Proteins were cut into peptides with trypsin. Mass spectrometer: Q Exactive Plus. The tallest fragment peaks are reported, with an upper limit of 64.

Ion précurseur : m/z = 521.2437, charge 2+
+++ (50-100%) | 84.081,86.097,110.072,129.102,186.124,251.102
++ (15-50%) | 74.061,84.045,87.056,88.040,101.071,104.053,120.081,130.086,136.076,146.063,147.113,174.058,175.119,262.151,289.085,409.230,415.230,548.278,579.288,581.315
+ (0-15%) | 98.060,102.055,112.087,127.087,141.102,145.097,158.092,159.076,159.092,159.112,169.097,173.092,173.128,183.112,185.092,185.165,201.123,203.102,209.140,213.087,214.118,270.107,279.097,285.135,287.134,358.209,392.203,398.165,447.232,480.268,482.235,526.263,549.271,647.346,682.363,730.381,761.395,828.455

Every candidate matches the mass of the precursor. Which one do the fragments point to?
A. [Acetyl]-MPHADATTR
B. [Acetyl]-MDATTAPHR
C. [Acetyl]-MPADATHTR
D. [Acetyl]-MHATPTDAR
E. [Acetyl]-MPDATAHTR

Answer: B
Matched b and y ions: 2 for A, 7 for B, 2 for C, 2 for D and 2 for E.

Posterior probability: 0.99
Peak identities:
m/z 74.061: imm T
m/z 88.040: imm D
m/z 104.053: imm M
m/z 110.072: imm H
m/z 112.087: imm R-NH3
m/z 146.063: a1
m/z 158.092: y1-NH3
m/z 174.058: b1
m/z 175.119: y1
m/z 289.085: b2
m/z 392.203: y3-NH3
m/z 409.230: y3
m/z 480.268: y4
m/z 581.315: y5
m/z 682.363: y6